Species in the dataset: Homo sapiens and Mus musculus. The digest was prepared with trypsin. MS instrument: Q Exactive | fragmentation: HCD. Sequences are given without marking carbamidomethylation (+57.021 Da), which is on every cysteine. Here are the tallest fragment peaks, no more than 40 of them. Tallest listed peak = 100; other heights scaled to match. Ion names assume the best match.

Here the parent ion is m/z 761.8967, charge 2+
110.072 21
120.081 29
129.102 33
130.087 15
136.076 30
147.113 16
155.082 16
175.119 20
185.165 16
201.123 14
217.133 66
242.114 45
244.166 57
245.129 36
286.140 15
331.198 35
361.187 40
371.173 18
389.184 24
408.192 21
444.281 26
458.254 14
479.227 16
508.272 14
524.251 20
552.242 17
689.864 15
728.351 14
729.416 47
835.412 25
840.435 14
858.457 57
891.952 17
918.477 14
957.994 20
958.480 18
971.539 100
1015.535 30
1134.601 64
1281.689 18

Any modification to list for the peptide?
No, none.

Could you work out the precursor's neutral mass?
With 1.00728 as the proton mass, (m/z − 1.00728) × 2 = 1521.779 Da.

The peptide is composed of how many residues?
A total of 14 residues.

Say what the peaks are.
y1 +K = 147.113; y2 +P = 244.166; y3 +S = 331.198; y4 +L = 444.281; y7 +GLD = 729.416; y8 +E = 858.457; y9 +L = 971.539; y10 +Y = 1134.601; y11 +F = 1281.689; y12^2 +P = 689.864; b3 +SGP = 242.114; b4 +F = 389.184; b5 +Y = 552.242; y1-H2O = 129.102; y1-NH3 = 130.087; y8-H2O = 840.435; b4-H2O = 371.173; a4 = 361.187; a5 = 524.251; int. GP = 155.082; int. LS = 201.123; int. PF-CO = 217.133; int. PF = 245.129; int. GLD = 286.140; int. PFY = 408.192; imm(F) = 120.081; imm(Y) = 136.076

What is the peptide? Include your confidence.
SGPFYLEGLDLSPK
Assignment confidence: confident
Competing matches: none in contention

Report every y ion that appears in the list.
y1, y2, y3, y4, y7, y8, y9, y10, y11 and y12.